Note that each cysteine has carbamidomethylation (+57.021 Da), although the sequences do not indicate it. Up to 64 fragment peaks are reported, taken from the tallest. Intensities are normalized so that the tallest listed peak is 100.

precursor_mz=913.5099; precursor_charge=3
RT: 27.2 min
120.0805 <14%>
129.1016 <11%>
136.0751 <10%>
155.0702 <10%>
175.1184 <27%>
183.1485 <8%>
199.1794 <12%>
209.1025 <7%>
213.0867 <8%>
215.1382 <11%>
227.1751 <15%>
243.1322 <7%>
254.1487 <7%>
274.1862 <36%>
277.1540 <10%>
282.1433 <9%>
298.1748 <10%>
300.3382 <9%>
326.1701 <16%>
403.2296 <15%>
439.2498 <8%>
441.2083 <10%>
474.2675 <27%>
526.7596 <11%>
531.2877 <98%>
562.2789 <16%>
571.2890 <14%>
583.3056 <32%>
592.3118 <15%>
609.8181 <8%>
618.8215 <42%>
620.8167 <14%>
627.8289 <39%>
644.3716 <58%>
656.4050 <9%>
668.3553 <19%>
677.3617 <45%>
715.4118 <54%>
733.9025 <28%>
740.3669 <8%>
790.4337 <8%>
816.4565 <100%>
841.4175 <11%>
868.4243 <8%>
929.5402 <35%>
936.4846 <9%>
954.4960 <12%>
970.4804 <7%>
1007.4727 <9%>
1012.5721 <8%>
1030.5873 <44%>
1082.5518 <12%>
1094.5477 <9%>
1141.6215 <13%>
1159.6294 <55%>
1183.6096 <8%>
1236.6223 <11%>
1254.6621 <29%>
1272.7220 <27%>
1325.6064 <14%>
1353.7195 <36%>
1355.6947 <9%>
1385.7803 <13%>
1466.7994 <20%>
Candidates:
- ITGSLHMTIQTAVLIETLTALGAEVR (very high)
PTMs: none
Elemental formula: C120H208N32O38S
Monoisotopic mass: 2737.5048 Da
Mass error: +1.1 ppm
Observed mass: 2737.508 Da
Order not shown by the fragments: I1-T2, G3-M7
Assignments: y1 175.1184, y2 274.1862, y3 403.2296, y4 474.2675, y5 531.2877, y6 644.3716, y7 715.4118, y8 816.4565, y9 929.5402, y10 1030.5873, y11 1159.6294, y12 1272.7220, y13 1385.7803, b2 215.1382, b7 740.3669, b8 841.4175, b9 954.4960, b10 1082.5518, b11 1183.6096, b11++ 592.3118, b12 1254.6621, b12++ 627.8289, b13 1353.7195, b13++ 677.3617, b14 1466.7994, b14++ 733.9025, y11-H2O 1141.6215, b3-H2O 254.1487, b9-H2O 936.4846, b11-H2O++ 583.3056, b12-H2O 1236.6223, b12-H2O++ 618.8215, b13-H2O++ 668.3553, int. LI-CO 199.1794, int. LI 227.1751, int. IE 243.1322

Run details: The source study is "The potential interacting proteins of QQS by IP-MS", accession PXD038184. Source organism: Arabidopsis thaliana. Sample details: material: anthers; time: flower stage 12-15; extract: immunoprecipitate. The digesting enzyme was trypsin. The instrument was LTQ, and the fragmentation method was HCD.